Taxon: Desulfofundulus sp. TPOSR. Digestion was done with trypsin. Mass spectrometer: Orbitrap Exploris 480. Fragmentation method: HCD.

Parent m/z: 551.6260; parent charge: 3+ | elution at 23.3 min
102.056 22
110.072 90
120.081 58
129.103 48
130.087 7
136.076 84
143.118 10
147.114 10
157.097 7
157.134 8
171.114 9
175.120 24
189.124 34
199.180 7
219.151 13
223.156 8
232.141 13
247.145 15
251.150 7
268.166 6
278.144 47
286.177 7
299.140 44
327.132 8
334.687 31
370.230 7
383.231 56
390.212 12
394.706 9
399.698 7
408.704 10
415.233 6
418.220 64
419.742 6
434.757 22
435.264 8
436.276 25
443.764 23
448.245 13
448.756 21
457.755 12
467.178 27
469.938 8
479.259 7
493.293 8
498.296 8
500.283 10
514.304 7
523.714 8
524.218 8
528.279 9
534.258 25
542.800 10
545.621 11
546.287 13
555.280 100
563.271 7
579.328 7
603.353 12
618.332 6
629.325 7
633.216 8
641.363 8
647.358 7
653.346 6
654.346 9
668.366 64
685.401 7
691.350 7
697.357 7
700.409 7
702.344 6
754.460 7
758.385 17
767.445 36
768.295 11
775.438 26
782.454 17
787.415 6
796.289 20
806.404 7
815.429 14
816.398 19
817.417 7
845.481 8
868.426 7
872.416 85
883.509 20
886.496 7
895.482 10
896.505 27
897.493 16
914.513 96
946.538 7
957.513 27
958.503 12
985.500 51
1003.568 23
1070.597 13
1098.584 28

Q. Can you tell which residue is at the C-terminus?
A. That is arginine (R).

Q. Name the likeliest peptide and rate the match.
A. IREETEGGILHWGR (prob. 0.99)

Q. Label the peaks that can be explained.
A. immonium E (102.056) | immonium H (110.072) | y(1) (175.120) | y(2) (232.141) | y(4)++ (278.144) | y(5)++ (334.687) | y(3) (418.220) | y(7)++ (419.742) | y(8)++ (448.245) | a(4) (500.283) | b(4) (528.279) | prec-H2O+++ (545.621) | y(4) (555.280) | b(11)++ (618.332) | b(5) (629.325) | y(5) (668.366) | b(8) (872.416) | y(8) (895.482) | b(9) (985.500) | b(10) (1098.584)

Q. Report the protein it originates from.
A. DUF1156 domain-containing protein (GFC01_12360, A0A6N7ISJ9, Desulfofundulus thermobenzoicus), residues 118 to 131.

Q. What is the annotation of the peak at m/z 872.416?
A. That's b(8) at m/z 872.416, in other words the first 8 residues (IREETEGG), charge 1+.

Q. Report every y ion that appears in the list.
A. y1, y2, y3, y4, y5, y7 and y8.